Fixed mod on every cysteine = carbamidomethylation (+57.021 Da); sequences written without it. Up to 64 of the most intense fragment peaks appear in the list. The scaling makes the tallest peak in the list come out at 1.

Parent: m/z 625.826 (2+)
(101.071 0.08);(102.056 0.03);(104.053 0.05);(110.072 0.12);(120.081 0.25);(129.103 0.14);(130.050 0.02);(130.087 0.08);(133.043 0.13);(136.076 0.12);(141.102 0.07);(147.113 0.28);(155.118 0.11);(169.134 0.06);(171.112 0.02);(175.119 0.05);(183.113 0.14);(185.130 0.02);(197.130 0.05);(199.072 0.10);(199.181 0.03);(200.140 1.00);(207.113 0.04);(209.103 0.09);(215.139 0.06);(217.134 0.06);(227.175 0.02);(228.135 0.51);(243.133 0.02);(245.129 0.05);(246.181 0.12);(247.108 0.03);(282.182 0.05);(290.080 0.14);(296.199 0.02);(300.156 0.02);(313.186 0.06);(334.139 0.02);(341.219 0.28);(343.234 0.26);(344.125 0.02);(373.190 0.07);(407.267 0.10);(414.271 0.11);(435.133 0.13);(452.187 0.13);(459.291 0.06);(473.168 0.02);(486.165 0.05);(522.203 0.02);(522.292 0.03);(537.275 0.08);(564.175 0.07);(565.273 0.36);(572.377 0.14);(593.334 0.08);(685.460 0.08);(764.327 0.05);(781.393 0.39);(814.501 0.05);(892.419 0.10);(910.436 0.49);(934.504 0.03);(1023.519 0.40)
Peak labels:
y1	147.113
y3	407.267
y4	522.292
y5	593.334
y7	781.393
y8	910.436
y9	1023.519
b2	228.135
b3	341.219
y1-H2O	129.103
y1-NH3	130.087
y8-H2O	892.419
a2	200.140
internal LI-CO	199.181
internal IE-CO	215.139
internal LI	227.175
internal IE	243.133
internal IEG	300.156
internal ADF	334.139
imm(E)	102.056
imm(M)	104.053
imm(F)	120.081
Call: NLIEGMADFIK, confident
Chemical formula: C56H91N13O17S; Intensity explained: 56%; Backbone bonds with an ion: 7 of 10; Measured neutral mass: 1249.637 Da

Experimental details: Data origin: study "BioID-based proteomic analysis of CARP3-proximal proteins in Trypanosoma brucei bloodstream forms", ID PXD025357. Sampled organism(s): Trypanosoma brucei. The study asks which proteins lie close to the flagellar tip protein CARP3, which is needed for social motility and tsetse fly salivary gland colonization in Trypanosoma brucei. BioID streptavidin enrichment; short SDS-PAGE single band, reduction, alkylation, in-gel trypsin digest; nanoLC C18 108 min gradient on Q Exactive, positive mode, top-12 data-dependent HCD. Sample conditions: material: cells; time: bloodstream form. Proteolytic enzyme: trypsin. Analysis was carried out on Q Exactive. Multiply charged fragments may be listed at their singly charged m/z, since the data were charge-deconvoluted.